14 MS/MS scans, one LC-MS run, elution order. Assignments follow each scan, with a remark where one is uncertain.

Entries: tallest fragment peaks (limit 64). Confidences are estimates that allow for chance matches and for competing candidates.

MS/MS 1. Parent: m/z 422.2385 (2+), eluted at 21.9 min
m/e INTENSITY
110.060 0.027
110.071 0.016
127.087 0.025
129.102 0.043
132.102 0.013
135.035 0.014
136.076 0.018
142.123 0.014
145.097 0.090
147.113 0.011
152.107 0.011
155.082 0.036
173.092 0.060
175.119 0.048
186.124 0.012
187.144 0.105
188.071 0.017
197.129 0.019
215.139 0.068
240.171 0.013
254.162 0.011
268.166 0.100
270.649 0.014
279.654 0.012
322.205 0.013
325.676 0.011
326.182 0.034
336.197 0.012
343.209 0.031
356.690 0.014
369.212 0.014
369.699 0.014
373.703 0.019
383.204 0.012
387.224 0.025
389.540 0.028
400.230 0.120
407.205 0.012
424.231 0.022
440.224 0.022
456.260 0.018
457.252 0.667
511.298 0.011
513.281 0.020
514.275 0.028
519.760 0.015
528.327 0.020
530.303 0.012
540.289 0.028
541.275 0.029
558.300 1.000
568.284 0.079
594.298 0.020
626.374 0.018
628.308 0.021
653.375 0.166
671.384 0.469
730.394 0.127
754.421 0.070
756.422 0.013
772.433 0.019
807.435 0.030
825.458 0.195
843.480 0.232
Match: ATLTGGPAR
Confidence in the match: 99%
Next best: nothing close
Mods: none
Explained intensity: 73%
Bonds covered: 7 of 8
Peak identities: 145.097 -> a2 | 155.082 -> b2-H2O | 173.092 -> b2 | 175.119 -> y1 | 187.144 -> internal TL-CO | 197.129 -> internal TL-H2O | 215.139 -> internal TL | 268.166 -> b3-H2O | 270.649 -> y6-H2O^2+ | 279.654 -> y6^2+ | 326.182 -> y3-NH3 | 336.197 -> y7^2+ | 343.209 -> y3 | 369.212 -> b4-H2O | 383.204 -> y4-NH3 | 387.224 -> b4 | 400.230 -> y4 | 440.224 -> y5-NH3 | 457.252 -> y5 | 540.289 -> y6-H2O | 541.275 -> y6-NH3 | 558.300 -> y6 | 653.375 -> y7-H2O | 671.384 -> y7 | 754.421 -> y8-H2O | 772.433 -> y8

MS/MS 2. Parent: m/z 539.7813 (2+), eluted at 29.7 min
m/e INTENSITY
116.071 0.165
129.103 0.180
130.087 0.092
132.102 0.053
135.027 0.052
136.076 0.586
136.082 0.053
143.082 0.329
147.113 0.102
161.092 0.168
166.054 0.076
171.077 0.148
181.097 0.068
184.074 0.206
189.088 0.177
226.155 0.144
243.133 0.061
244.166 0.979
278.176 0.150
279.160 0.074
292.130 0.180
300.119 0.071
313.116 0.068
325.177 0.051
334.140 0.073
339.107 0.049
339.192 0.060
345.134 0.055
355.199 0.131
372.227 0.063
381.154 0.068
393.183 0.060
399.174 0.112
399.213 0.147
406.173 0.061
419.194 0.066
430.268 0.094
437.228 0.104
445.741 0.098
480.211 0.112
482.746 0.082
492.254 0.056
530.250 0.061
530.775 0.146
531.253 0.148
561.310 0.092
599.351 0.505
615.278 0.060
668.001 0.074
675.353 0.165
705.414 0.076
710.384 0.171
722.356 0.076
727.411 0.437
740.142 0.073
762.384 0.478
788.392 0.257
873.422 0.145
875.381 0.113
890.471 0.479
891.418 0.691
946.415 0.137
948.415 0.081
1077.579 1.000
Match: STYQNIQPK
Confidence in the match: 99%
Next best: nothing close
Mods: none
Explained intensity: 46%
Bonds covered: 6 of 8
Peak identities: 129.103 -> y1-H2O | 130.087 -> y1-NH3 | 136.076 -> imm(Y) | 147.113 -> y1 | 161.092 -> a2 | 171.077 -> b2-H2O | 189.088 -> b2 | 226.155 -> y2-H2O | 244.166 -> y2 | 292.130 -> internal YQ | 334.140 -> b3-H2O | 355.199 -> y3-NH3 | 372.227 -> y3 | 406.173 -> internal YQN | 437.228 -> y7-NH3^2+ | 445.741 -> y7^2+ | 480.211 -> b4 | 530.775 -> parent-H2O^2+ | 599.351 -> y5 | 710.384 -> y6-NH3 | 727.411 -> y6 | 890.471 -> y7
Probable second peptide in the scan: STESNMSVPK, charge 2, m/z 540.26; its peaks: 430.268 -> y4 | 561.310 -> y5 | 675.353 -> y6 | 762.384 -> y7

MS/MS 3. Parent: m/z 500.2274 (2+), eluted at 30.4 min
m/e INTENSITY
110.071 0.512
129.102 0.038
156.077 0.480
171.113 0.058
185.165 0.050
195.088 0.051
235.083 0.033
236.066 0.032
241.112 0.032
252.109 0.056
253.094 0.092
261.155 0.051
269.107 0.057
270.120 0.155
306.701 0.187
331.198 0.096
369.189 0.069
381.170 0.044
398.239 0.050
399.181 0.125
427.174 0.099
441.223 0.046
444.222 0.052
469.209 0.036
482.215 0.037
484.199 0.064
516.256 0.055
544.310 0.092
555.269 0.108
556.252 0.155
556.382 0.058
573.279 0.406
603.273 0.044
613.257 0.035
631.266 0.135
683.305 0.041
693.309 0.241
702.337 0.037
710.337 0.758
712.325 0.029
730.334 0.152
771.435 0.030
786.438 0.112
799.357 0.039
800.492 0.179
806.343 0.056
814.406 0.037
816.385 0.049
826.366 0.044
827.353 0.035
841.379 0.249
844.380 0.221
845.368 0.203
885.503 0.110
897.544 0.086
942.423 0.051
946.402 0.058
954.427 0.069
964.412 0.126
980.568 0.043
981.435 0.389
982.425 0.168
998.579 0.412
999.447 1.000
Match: GTMHGFVNH
Confidence in the match: 99%
Next best: nothing close
Mods: none
Explained intensity: 64%
Bonds covered: 8 of 8
Peak identities: 110.071 -> imm(H) | 156.077 -> y1 | 195.088 -> internal HG | 241.112 -> internal MH-CO | 252.109 -> y2-H2O | 253.094 -> y2-NH3 | 269.107 -> internal MH | 270.120 -> y2 | 369.189 -> y3 | 399.181 -> a4 | 427.174 -> b4 | 441.223 -> internal HGFV | 484.199 -> b5 | 516.256 -> y4 | 556.252 -> y5-NH3 | 573.279 -> y5 | 603.273 -> a6 | 613.257 -> b6-H2O | 631.266 -> b6 | 693.309 -> y6-NH3 | 702.337 -> a7 | 710.337 -> y6 | 712.325 -> b7-H2O | 730.334 -> b7 | 816.385 -> a8 | 826.366 -> b8-H2O | 827.353 -> b8-NH3 | 841.379 -> y7 | 844.380 -> b8 | 942.423 -> y8 | 999.447 -> parent

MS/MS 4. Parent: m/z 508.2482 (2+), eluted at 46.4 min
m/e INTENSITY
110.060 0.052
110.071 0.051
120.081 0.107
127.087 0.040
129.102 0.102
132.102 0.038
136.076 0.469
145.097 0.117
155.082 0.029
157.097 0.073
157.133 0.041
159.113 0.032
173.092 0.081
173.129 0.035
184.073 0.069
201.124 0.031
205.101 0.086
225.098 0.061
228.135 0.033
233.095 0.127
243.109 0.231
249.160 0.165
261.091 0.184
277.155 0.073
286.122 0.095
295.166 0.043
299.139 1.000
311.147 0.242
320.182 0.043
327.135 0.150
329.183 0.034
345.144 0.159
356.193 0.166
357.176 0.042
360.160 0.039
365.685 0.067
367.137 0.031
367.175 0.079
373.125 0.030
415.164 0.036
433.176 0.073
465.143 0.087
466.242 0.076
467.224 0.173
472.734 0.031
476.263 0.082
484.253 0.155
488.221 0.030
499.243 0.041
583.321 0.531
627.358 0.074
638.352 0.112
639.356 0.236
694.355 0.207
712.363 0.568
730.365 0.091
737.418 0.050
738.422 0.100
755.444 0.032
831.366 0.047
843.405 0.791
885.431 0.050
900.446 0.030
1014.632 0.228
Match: ATMEVQLSH
Confidence in the match: 99%
Next best: nothing close
Mods: none
Explained intensity: 49%
Bonds covered: 7 of 8
Peak identities: 110.071 -> imm(H) | 145.097 -> a2 | 155.082 -> b2-H2O | 173.092 -> b2 | 173.129 -> internal LS-CO | 201.124 -> internal LS | 205.101 -> internal TM-CO | 225.098 -> y2-H2O | 228.135 -> internal VQ | 233.095 -> internal TM | 243.109 -> y2 | 261.091 -> internal ME | 286.122 -> b3-H2O | 329.183 -> internal QLS | 356.193 -> y3 | 357.176 -> internal EVQ | 360.160 -> internal MEV | 415.164 -> b4-H2O | 433.176 -> b4 | 466.242 -> y4-H2O | 467.224 -> y4-NH3 | 472.734 -> y8^2+ | 484.253 -> y4 | 488.221 -> internal MEVQ | 499.243 -> parent-H2O^2+ | 583.321 -> y5 | 694.355 -> y6-H2O | 712.363 -> y6 | 843.405 -> y7

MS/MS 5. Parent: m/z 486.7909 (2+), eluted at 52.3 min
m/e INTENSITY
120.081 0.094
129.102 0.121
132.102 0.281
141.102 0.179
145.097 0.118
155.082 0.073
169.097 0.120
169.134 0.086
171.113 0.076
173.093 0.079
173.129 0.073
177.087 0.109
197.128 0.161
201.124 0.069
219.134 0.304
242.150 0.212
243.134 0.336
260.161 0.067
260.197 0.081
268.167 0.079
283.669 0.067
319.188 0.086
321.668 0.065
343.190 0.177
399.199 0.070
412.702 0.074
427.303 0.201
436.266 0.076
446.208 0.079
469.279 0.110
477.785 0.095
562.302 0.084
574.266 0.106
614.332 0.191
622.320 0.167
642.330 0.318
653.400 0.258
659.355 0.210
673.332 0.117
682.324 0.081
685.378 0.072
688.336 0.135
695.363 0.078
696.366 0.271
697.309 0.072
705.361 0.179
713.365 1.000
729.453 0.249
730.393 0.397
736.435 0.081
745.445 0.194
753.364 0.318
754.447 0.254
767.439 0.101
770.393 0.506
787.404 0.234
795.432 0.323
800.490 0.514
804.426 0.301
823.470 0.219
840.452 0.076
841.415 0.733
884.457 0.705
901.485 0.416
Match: TPAKAIATSL
Confidence in the match: 65%
Next best: TAPKAIATSL (30%)
Two adjacent residues could be the other way round.
Peak identities (first sequence): 132.102 -> y1 | 171.113 -> a2 | 201.124 -> y2-H2O | 219.134 -> y2 | 242.150 -> a3 | 436.266 -> y9^2+ | 469.279 -> b5 | 477.785 -> parent-H2O^2+ | 653.400 -> b7 | 736.435 -> b8-H2O | 754.447 -> b8 | 823.470 -> b9-H2O
Probable second peptide in the scan: APVKDMAQL, charge 2, m/z 486.76; its peaks: 169.097 -> b2 | 260.161 -> y2 | 268.167 -> b3 | 642.330 -> b6 | 705.361 -> y6 | 713.365 -> b7 | 804.426 -> y7 | 901.485 -> y8

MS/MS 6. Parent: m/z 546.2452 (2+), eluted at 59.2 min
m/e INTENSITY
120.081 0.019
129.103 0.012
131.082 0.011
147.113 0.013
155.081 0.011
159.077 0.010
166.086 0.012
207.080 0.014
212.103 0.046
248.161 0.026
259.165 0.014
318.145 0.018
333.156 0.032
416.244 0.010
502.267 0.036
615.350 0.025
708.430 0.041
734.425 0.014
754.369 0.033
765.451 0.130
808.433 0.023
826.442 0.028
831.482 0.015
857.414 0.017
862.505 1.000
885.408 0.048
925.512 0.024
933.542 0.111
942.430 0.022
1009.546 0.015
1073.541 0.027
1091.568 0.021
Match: RAPGPMSGMGM
Confidence in the match: 90%
Next best: nothing close
Mods: none
Explained intensity: 7%
Bonds covered: 3 of 10
Peak identities: 207.080 -> y2 | 754.369 -> b8 | 857.414 -> a9 | 885.408 -> b9 | 942.430 -> b10
Probable second peptide in the scan: ASAPGYLAITK, charge 2, m/z 546.31; its peaks: 147.113 -> y1 | 159.077 -> b2 | 248.161 -> y2 | 708.430 -> y6 | 765.451 -> y7 | 862.505 -> y8 | 933.542 -> y9

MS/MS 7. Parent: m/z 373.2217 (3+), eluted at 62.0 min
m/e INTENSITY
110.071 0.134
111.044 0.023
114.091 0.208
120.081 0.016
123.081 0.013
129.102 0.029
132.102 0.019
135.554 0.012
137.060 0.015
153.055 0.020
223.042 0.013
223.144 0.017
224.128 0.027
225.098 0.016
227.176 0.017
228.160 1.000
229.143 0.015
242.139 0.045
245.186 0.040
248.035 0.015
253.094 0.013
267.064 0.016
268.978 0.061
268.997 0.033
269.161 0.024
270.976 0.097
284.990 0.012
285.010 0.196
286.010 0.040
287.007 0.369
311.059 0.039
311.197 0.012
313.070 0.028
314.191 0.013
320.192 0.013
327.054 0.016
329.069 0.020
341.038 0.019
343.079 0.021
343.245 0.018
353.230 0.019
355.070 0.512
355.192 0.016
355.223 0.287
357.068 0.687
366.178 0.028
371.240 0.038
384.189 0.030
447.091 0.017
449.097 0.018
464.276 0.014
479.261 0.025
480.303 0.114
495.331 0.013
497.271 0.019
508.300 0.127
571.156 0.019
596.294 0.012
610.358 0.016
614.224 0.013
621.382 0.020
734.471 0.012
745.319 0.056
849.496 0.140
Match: RLTHLIDHL
Confidence in the match: 90%
Next best: nothing close
Mods: none
Explained intensity: 20%
Bonds covered: 6 of 8
Peak identities: 110.071 -> imm(H) | 114.091 -> y1-H2O | 132.102 -> y1 | 269.161 -> y2 | 311.197 -> b5^2+ | 343.245 -> a3 | 353.230 -> b3-H2O | 366.178 -> y3-H2O | 371.240 -> b3 | 384.189 -> y3 | 479.261 -> y4-H2O | 480.303 -> a4 | 497.271 -> y4 | 508.300 -> b4 | 610.358 -> y5 | 621.382 -> b5 | 734.471 -> b6 | 849.496 -> b7

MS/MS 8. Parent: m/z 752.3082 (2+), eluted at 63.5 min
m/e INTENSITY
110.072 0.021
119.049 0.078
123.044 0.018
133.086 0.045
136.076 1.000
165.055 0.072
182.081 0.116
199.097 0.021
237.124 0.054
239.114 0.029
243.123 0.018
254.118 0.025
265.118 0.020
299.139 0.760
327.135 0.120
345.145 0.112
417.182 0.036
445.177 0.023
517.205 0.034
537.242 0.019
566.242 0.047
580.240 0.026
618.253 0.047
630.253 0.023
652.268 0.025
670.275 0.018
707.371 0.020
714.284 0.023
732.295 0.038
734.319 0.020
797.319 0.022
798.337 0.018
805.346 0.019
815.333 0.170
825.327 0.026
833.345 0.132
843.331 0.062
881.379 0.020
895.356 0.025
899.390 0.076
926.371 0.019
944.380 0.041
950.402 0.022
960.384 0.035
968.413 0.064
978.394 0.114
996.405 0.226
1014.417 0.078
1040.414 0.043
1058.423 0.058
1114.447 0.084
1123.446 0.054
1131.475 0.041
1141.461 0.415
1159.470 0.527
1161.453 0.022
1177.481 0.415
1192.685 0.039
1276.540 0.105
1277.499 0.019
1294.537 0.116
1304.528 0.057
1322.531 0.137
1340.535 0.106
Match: YYYDTHTNTYY
Confidence in the match: 99%
Next best: nothing close
Mods: none
Explained intensity: 78%
Bonds covered: 10 of 10
Peak identities: 110.072 -> imm(H) | 136.076 -> imm(Y) | 182.081 -> y1 | 237.124 -> internal TY-CO | 239.114 -> internal TH | 265.118 -> internal TY | 299.139 -> a2 | 327.135 -> b2 | 345.145 -> y2 | 517.205 -> internal YDTH | 580.240 -> b9^2+ | 798.337 -> y6 | 815.333 -> a6 | 825.327 -> b6-H2O | 843.331 -> b6 | 881.379 -> y7-H2O | 899.390 -> y7 | 926.371 -> b7-H2O | 944.380 -> b7 | 996.405 -> y8-H2O | 1014.417 -> y8 | 1040.414 -> b8-H2O | 1058.423 -> b8 | 1131.475 -> a9 | 1141.461 -> b9-H2O | 1159.470 -> b9 | 1177.481 -> y9 | 1294.537 -> a10 | 1304.528 -> b10-H2O | 1322.531 -> b10 | 1340.535 -> y10

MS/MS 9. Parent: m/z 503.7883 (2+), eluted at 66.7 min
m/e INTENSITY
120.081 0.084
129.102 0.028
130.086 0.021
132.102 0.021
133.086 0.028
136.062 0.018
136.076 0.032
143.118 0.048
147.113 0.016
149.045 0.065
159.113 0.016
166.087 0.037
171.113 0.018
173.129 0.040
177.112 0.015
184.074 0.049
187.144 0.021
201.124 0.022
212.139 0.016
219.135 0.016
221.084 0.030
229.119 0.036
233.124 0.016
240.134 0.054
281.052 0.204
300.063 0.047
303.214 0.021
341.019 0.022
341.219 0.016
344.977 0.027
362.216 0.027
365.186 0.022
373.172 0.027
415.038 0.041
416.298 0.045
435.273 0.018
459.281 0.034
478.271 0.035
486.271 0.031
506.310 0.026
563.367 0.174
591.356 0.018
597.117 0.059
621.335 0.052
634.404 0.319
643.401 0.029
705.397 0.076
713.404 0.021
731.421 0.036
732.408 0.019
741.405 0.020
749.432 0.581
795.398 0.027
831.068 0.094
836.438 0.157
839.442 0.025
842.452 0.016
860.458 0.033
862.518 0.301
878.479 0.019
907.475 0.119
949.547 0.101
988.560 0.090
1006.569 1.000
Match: GSLDAFLRK
Confidence in the match: 99%
Next best: nothing close
Mods: none
Explained intensity: 60%
Bonds covered: 8 of 8
Peak identities: 120.081 -> imm(F) | 129.102 -> y1-H2O | 130.086 -> y1-NH3 | 147.113 -> y1 | 240.134 -> b3-H2O | 303.214 -> y2 | 373.172 -> b4 | 416.298 -> y3 | 563.367 -> y4 | 634.404 -> y5 | 731.421 -> y6-H2O | 732.408 -> y6-NH3 | 749.432 -> y6 | 842.452 -> b8-H2O | 860.458 -> b8 | 862.518 -> y7 | 949.547 -> y8 | 1006.569 -> parent

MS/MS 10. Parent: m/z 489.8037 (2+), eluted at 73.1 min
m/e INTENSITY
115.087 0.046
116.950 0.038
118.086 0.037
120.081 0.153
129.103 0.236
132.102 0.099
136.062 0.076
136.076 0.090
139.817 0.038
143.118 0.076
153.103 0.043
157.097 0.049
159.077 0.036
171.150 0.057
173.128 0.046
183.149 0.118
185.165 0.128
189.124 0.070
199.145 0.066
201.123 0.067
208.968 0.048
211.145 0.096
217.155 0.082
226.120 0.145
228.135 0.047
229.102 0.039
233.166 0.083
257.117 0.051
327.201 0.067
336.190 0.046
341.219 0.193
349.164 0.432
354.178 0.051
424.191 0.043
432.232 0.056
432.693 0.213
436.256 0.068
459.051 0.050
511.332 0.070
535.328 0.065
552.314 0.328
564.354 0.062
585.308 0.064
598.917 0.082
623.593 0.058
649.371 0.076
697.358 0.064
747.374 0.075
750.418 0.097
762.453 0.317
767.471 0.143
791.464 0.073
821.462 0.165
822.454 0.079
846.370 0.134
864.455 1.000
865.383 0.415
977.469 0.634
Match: VVQPQPLVV
Confidence in the match: 90%
Next best: nothing close
Mods: none
Explained intensity: 14%
Bonds covered: 6 of 8
Peak identities: 118.086 -> y1 | 171.150 -> a2 | 199.145 -> b2 | 217.155 -> y2 | 327.201 -> b3 | 552.314 -> b5 | 649.371 -> b6 | 762.453 -> b7

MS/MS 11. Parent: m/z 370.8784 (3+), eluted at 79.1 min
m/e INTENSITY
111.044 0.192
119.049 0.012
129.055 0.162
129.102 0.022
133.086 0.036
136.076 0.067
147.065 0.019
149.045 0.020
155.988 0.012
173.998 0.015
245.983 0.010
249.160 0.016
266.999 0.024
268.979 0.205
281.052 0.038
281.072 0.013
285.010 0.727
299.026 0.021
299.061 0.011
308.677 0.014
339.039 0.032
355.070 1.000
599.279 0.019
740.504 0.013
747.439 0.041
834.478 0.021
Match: YISPKDFKI
Confidence in the match: 90%
Next best: nothing close
Mods: none
Explained intensity: 5%
Bonds covered: 2 of 8
Peak identities: 136.076 -> imm(Y) | 249.160 -> a2 | 747.439 -> y6 | 834.478 -> y7

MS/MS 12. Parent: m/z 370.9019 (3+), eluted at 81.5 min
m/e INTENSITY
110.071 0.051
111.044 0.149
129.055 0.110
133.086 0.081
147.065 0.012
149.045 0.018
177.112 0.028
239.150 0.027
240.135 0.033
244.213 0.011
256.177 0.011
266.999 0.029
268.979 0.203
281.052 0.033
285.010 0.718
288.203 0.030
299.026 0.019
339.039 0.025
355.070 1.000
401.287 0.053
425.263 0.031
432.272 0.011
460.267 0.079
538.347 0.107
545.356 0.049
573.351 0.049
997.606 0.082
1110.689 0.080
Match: RVFGLHLRL
Confidence in the match: 90%
Next best: nothing close
Mods: none
Explained intensity: 17%
Bonds covered: 5 of 8
Peak identities: 110.071 -> imm(H) | 239.150 -> b2-NH3 | 256.177 -> b2 | 288.203 -> y2 | 401.287 -> y3 | 432.272 -> a4 | 460.267 -> b4 | 538.347 -> y4 | 545.356 -> a5 | 573.351 -> b5 | 1110.689 -> parent

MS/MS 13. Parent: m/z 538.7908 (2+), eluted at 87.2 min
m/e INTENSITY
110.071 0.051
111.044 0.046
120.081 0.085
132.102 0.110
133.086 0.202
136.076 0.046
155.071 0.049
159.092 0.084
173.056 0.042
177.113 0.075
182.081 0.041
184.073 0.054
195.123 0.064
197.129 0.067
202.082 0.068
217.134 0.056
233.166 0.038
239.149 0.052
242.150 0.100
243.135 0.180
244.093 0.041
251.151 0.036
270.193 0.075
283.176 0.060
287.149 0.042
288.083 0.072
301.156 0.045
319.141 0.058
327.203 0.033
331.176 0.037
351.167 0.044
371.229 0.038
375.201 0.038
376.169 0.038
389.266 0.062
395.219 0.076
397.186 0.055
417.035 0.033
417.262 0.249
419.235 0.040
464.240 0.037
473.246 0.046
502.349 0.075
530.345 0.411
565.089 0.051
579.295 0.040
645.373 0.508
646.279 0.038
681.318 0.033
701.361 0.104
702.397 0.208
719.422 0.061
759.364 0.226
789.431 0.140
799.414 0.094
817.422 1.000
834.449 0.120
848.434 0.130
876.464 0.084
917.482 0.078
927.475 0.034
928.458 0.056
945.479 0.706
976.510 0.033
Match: RLFLDGDQL
Confidence in the match: 99%
Next best: nothing close
Mods: none
Explained intensity: 63%
Bonds covered: 7 of 8
Peak identities: 120.081 -> imm(F) | 132.102 -> y1 | 173.056 -> internal DG | 242.150 -> y2-H2O | 243.135 -> y2-NH3 | 244.093 -> internal DQ | 270.193 -> b2 | 288.083 -> internal DGD | 389.266 -> a3 | 417.262 -> b3 | 464.240 -> b8-H2O^2+ | 473.246 -> b8^2+ | 502.349 -> a4 | 530.345 -> b4 | 645.373 -> b5 | 702.397 -> b6 | 789.431 -> a7 | 799.414 -> b7-H2O | 817.422 -> b7 | 917.482 -> a8 | 927.475 -> b8-H2O | 928.458 -> b8-NH3 | 945.479 -> b8

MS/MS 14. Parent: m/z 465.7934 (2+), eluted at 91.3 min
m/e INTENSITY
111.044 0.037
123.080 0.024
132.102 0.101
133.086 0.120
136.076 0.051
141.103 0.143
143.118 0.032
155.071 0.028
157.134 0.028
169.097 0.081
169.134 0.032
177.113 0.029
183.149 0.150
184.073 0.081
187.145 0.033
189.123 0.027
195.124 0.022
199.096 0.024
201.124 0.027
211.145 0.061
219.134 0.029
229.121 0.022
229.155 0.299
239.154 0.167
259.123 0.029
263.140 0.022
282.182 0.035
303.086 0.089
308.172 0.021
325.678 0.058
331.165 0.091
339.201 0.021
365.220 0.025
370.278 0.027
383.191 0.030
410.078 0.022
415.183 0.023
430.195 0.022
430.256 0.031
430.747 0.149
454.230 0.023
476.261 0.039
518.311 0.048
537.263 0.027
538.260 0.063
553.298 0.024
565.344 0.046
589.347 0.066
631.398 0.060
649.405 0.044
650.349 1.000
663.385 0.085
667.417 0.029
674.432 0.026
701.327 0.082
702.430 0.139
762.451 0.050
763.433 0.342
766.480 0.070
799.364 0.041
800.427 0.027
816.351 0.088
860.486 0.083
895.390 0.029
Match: APIGHILPL
Confidence in the match: 99%
Next best: nothing close
Mods: none
Explained intensity: 22%
Bonds covered: 7 of 8
Peak identities: 132.102 -> y1 | 141.103 -> a2 | 169.097 -> b2 | 211.145 -> y2-H2O | 229.155 -> y2 | 282.182 -> b3 | 339.201 -> b4 | 476.261 -> b5 | 589.347 -> b6 | 649.405 -> y6 | 674.432 -> a7 | 702.430 -> b7

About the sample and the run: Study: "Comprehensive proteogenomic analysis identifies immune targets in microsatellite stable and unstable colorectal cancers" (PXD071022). The sample originates from Homo sapiens. The peptides were not produced by a protease digestion step. The mass spectrometer was Orbitrap Ascend.